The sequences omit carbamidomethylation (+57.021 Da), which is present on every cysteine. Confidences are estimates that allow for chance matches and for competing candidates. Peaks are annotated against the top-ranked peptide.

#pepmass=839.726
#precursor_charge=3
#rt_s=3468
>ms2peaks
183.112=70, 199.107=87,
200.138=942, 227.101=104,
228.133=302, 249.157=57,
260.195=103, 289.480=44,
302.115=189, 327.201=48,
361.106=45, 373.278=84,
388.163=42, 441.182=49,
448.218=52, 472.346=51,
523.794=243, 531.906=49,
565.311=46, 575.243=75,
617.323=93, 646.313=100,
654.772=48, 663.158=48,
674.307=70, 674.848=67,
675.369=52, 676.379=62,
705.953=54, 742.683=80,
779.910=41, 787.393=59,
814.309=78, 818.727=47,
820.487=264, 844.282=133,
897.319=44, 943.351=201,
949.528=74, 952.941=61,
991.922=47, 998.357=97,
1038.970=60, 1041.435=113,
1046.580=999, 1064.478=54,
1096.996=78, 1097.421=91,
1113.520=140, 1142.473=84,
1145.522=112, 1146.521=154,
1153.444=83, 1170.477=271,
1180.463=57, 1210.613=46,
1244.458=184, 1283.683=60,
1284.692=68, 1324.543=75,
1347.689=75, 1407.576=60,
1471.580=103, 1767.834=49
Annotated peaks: internal EP-CO 199.11; a2 200.14; internal EP 227.10; b2 228.13; y2 260.20; internal PGM(+15.99) 302.12; b3 327.20; y3 373.28; internal SFNV 448.22; y4 472.35; y9 2+ 523.79; internal PESFN 575.24; internal PESFNV 674.31; y7 820.49; y8 949.53; y16 2+ 952.94; b9 1041.44; y9 1046.58; y20-CH4SO 2+ 1113.52; y20 2+ 1145.52; b10-NH3 1153.44; b10 1170.48; y12-CH4SO 1283.68; y12-CH4SO 13C 1284.69; b12 1324.54; y12 1347.69; b13 1471.58
Best candidate: NIVDGNHQM(+31.99)EPGM(+15.99)PESFNVLLK
P(correct): 0.65
Could also be: NIVDGNHQM(+31.99)EP(+15.99)GMPESFNVLLK (0.25)
These differ only in where the modification sits.

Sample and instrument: The digesting enzyme was trypsin. Tandem mass spectra were obtained on Orbitrap Fusion Lumos by means of HCD fragmentation.